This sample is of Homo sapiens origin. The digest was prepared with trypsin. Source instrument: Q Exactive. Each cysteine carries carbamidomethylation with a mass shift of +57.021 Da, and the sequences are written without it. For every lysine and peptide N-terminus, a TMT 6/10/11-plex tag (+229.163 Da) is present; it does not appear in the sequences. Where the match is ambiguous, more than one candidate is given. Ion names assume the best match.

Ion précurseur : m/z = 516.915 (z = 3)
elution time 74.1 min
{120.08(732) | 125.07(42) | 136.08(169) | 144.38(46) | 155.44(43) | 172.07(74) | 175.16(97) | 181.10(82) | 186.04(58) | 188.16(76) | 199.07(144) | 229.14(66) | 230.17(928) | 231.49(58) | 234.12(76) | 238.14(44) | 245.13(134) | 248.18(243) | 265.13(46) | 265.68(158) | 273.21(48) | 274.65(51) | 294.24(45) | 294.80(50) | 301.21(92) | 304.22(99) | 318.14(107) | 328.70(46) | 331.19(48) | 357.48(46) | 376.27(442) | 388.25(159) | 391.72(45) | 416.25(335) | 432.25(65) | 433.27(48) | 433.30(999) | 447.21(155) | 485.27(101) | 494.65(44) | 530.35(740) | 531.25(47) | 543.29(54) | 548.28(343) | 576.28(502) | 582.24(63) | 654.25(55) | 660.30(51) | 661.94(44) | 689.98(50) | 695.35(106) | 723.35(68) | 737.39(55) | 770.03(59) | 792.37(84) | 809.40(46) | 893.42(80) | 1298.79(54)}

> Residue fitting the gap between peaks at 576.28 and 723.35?
Delta = 147.07; match: phenylalanine (F) (residue mass 147.07).

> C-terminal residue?
Lysine, written K.

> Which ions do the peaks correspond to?
y1 +K (376.27), y2 +G (433.30), y3 +P (530.35), y3^2+ (265.68), b1 +W (416.25), b2 +C (576.28), b3 +F (723.35), b4-H3PO4 (792.37), a1 (388.25), a2 (548.28), a3 (695.35), F immonium (120.08), whole tag (230.17)

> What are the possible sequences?
WCFS(ph)EPGK
Chance of being right: 0.99

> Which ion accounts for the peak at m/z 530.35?
At m/z 530.35: y3, corresponding to the last 3 residues (PGK), charge 1+.

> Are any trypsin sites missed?
Missed sites: 0.

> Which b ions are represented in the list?
b1, b2 and b3.